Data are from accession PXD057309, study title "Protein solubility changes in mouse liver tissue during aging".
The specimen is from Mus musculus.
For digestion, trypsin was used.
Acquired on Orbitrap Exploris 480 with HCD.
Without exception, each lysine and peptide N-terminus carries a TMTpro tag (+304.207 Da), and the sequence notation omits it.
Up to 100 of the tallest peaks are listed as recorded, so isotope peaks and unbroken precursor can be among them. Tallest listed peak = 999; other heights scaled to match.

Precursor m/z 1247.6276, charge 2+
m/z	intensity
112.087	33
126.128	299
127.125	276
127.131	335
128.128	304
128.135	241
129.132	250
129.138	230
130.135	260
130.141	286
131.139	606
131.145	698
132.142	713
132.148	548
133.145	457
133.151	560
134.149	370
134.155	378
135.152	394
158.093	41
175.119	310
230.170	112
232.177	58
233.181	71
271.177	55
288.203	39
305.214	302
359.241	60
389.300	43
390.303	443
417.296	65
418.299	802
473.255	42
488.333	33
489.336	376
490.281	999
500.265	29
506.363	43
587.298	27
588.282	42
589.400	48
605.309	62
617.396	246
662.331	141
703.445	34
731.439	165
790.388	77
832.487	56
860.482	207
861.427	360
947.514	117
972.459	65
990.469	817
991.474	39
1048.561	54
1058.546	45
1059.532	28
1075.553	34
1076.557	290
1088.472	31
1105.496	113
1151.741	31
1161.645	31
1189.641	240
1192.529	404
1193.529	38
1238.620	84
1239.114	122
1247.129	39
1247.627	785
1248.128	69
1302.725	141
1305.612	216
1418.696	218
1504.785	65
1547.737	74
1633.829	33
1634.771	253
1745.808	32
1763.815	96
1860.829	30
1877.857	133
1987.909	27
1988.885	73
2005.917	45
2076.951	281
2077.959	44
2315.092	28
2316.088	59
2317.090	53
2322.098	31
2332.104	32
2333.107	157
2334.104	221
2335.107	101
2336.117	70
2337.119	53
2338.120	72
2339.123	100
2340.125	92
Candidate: IAQNESELISDEAQGDMALR [almost certain]
Molecular formula: C97[13C]7H173N27[15N]2O39S | Calculated monoisotopic mass: 2493.2342 Da | Precursor error: +2.6 ppm | Bonds covered: 19 of 19 | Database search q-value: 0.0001 | Neutral mass: 2493.241 Da | Order taken from the database: none
What each peak is: y4 (490.281) | y9 (990.469) | b1 (418.299) | p²⁺ (1247.627) | tag reporter (132.142) | tag reporter (131.145) | tag reporter (131.139) | tag reporter (133.151) | tag reporter (132.148) | tag reporter (133.145) | a1 (390.303) | y11 (1192.529) | tag reporter (135.152) | tag reporter (134.155) | b2 (489.336) | tag reporter (134.149) | y8 (861.427) | tag reporter (127.131) | y1 (175.119) | tag reporter (128.128) | tag ion (305.214) | tag reporter (126.128) | b7 (1076.557) | tag reporter (130.141) | y19 (2076.951) | tag reporter (127.125) | tag reporter (130.135) | y15 (1634.771) | tag reporter (129.132) | b3 (617.396) | tag reporter (128.135) | b8 (1189.641) | tag reporter (129.138) | y13 (1418.696) | y12 (1305.612) | b5 (860.482) | b4 (731.439) | y6 (662.331) | b9 (1302.725) | y17 (1877.857) | p-H2O²⁺ isotope (1239.114) | b6 (947.514) | y10 (1105.496) | y16 (1763.815) | p-H2O²⁺ (1238.620) | y7 (790.388) | y14 (1547.737) | y18-NH3 (1988.885) | p²⁺ isotope (1248.128) | b11 (1504.785) | y9-H2O (972.459) | y5 (605.309) | y3 (359.241) | a5 (832.487) | y2-NH3 (271.177) | a7 (1048.561) | a3 (589.400) | b7-H2O (1058.546) | y18 (2005.917) | y19 isotope (2077.959) | y5-NH3 (588.282) | y4-NH3 (473.255) | y1-NH3 (158.093) | y2 (288.203) | y9 isotope (991.474) | y11 isotope (1193.529) | a4 (703.445) | b12 (1633.829) | imm. R-NH3 (112.087) | y16-H2O (1745.808) | a8 (1161.645) | y10-NH3 (1088.472) | y17-NH3 (1860.829) | b7-NH3 (1059.532) | y5-H2O (587.298)